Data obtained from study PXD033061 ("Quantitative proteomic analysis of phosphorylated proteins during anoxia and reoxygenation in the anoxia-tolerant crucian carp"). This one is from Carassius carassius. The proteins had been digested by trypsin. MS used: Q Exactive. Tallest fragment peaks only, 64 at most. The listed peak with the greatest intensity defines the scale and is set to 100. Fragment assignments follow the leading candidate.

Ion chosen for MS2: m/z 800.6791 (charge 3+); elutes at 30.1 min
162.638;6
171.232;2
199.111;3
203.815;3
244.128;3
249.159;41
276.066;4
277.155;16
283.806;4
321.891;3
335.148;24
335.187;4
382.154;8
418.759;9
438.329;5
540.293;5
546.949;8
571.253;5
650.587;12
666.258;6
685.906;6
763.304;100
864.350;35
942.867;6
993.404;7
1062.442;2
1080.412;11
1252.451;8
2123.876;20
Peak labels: 335.148: y2 +C[+57.0215]R | 666.258: y5 +SED | 763.304: y6 +P | 382.154: y6(2+) | 864.350: y7 +T | 993.404: y8 +E | 1080.412: y9 +S | 2123.876: y20 | 1062.442: y20(2+) | 277.155: b2 +YI | 249.159: a2 | 244.128: DK internal | 276.066: DC[+57.0215] internal
Possible identities:
#1 YIAADKDGNVTGDSETPSEDC[+57.0215]R - strong
Modifications: carbamidomethylation on C21 | Calculated mass: 2399.0183 Da | Mass error: -1.2 ppm | Bonds covered: 7 of 21 | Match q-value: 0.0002 | Residues whose order the peaks leave open: Y1-I2, A3-D13, S18-D20, C21-R22